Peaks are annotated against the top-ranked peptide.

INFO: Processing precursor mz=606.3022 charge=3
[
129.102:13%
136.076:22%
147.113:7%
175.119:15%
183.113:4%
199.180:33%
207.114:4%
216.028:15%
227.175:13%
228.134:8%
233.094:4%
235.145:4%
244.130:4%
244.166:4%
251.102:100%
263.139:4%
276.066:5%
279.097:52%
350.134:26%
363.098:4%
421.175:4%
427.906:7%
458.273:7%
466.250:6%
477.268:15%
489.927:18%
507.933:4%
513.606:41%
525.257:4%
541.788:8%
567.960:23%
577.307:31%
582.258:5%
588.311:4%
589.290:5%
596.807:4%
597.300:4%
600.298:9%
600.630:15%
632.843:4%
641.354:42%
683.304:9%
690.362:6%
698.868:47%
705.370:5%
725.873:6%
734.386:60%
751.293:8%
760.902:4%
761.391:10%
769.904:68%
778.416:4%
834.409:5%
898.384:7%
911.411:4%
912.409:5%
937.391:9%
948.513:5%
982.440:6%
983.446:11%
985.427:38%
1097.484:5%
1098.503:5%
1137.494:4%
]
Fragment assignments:
- Imm-Y, 136.076
- y1, 175.119
- internal DK, 244.130
- a2, 251.102
- b2, 279.097
- b3, 350.134
- b4, 421.175
- y4, 458.273
- y8²⁺, 477.268
- y13³⁺, 489.927
- y14³⁺, 513.606
- y9²⁺, 541.788
- y15³⁺, 567.960
- y10²⁺, 577.307
- prec-H2O³⁺, 600.298
- prec-NH3³⁺, 600.630
- y11-NH3²⁺, 632.843
- y11²⁺, 641.354
- y12²⁺, 698.868
- y13-NH3²⁺, 725.873
- y13²⁺, 734.386
- y14-H2O²⁺, 760.902
- y14-NH3²⁺, 761.391
- y14²⁺, 769.904
Likeliest peptide: DYAADKAEHTTRPVSR
Certainty: confident, 99%
Formula: C76H121N25O27; Matched intensity: 68%; Precursor neutral mass: 1815.885 Da

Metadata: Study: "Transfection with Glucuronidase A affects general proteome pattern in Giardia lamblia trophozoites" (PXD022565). Biological source: Giardia duodenalis assemblage B. Conditions of this sample: strain: WBC6; material: trophozoites; genotype: wild type (untransfected); medium: modified TYI-S-33. Enzyme: trypsin. Fragmentation was carried out by HCD, with Q Exactive HF as the instrument.